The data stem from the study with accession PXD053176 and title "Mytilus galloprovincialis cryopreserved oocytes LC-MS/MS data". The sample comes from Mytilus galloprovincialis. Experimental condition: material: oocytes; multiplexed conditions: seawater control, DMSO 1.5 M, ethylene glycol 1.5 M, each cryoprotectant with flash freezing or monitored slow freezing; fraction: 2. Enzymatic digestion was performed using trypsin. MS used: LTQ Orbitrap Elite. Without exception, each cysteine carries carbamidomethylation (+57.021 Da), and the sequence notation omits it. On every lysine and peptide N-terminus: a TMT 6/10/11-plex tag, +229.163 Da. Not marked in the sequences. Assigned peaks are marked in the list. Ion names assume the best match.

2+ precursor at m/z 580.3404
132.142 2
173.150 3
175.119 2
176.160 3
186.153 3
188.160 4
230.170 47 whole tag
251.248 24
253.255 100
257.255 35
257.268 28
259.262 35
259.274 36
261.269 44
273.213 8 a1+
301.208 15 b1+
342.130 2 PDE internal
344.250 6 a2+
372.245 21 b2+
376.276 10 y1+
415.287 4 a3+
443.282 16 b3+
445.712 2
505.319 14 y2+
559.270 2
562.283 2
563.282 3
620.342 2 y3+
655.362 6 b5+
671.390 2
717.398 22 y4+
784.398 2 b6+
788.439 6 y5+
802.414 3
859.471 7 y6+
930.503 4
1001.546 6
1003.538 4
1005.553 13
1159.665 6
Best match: AAAPDEK
Confidence: 99%
Elemental formula: C45[13C]8H88N10[15N]2O16; Calculated mass: 1158.6650 Da; Intensity explained: 34%; Bond coverage: 6 of 6